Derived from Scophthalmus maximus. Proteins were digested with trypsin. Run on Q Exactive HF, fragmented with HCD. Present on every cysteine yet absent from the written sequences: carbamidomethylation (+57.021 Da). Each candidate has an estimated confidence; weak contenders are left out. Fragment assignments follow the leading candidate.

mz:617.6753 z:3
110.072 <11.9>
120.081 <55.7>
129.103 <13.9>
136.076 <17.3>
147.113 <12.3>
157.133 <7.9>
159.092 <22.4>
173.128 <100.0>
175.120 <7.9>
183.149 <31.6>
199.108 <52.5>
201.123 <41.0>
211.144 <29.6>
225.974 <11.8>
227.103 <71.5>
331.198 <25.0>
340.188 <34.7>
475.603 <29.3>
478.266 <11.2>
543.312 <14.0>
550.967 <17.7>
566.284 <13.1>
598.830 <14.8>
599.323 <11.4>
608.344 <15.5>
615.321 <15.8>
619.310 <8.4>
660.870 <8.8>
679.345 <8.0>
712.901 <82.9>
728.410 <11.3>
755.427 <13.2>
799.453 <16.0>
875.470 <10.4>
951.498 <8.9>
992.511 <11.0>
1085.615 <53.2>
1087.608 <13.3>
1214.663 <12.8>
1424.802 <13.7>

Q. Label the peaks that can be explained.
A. 147.113 y1 | 331.198 y3 | 478.266 y4 | 615.321 y5 | 728.410 y6 | 875.470 y7 | 1085.615 y9 | 543.312 y9^2 | 1214.663 y10 | 1424.802 y12 | 712.901 y12^2 | 550.967 y14^3 | 201.123 b2 | 129.103 y1-18 | 598.830 y10-18^2 | 599.323 y10-17^2 | 173.128 a2 | 183.149 int IP-28 | 199.108 int PE-28 | 211.144 int IP | 227.103 int PE | 340.188 int IPE | 566.284 int PEPLE | 755.427 int PLFLHF | 110.072 imm(H) | 120.081 imm(F)

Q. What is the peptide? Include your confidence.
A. SIPEPLEPLFLHFPSK (almost certain, 99%)